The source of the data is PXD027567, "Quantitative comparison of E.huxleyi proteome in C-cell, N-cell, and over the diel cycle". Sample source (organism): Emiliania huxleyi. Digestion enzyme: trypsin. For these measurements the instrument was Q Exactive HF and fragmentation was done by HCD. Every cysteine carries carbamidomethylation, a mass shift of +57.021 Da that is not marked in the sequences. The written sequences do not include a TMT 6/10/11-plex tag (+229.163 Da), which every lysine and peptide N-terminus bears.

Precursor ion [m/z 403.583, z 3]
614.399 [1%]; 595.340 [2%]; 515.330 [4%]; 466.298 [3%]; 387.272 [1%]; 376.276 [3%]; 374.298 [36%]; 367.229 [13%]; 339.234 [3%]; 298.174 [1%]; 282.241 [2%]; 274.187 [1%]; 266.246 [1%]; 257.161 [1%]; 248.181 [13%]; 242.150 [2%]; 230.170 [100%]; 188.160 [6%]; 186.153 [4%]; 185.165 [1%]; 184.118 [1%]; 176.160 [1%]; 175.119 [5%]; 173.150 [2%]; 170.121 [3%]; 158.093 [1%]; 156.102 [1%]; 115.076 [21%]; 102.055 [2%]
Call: HVEVGALVR (confidence 99%)
Mods: only the fixed ones
Elemental formula: C51[13C]4H94N15[15N]O14
Monoisotopic mass: 1207.7240 Da
Matched intensity: 60%
Order taken from the database: G5-A6
Ion assignments: intact tag (230.170), b1 (367.229), y1 (175.119), y5 (515.330), b2 (466.298), a1 (339.234), immonium E (102.055), b3 (595.340), y6 (614.399), y1-NH3 (158.093), y2 (274.187), y2-NH3 (257.161), b3 2+ (298.174), b1 2+ (184.118), y3 (387.272)